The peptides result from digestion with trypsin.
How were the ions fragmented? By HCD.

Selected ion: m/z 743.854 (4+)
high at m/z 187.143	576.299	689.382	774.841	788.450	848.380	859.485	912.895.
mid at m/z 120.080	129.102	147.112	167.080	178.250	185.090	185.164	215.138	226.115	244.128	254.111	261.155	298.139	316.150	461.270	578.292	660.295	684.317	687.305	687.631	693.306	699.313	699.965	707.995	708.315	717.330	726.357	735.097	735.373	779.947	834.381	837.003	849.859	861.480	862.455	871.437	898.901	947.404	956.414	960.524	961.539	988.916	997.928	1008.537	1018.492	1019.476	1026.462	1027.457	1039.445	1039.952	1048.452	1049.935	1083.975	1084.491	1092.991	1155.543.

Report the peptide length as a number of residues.
25 residues in total.

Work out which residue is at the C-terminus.
Residue: lysine (K).

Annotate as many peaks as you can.
y1 +K (147.112), y2 +N (261.155), y4 +SI (461.270), y5 +D (576.299), y6 +L (689.382), y7 +V (788.450), y8 +A (859.485), y9 +T (960.524), b2 +TL (215.138), b7 (871.437), b8 +F (1018.492), b9 +H (1155.543), b9²⁺ (578.292), b11²⁺ +YD (717.330), b12²⁺ +D (774.841), b13²⁺ +F (848.380), b14²⁺ +E (912.895), b15²⁺ +S (956.414), b18²⁺ +TTA (1092.991), y1-H2O (129.102), y2-NH3 (244.128), b11-H2O²⁺ (708.315), b15-H2O²⁺ (947.404), b16-H2O²⁺ (997.928), b17-H2O²⁺ (1048.452), b18-H2O²⁺ (1083.975), a2 (187.143), internal-LDS-H2O (298.139), internal-LDS (316.150), imm(F) (120.080)

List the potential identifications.
TLYHNLEFHYDDFESTTAVLDSINK
Assignment confidence: secure, 99%

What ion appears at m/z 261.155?
The peak at m/z 261.155 is the ion y2, which here means the last 2 residues (NK), charge 1+.

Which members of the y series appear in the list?
y1, y2, y4, y5, y6, y7, y8 and y9.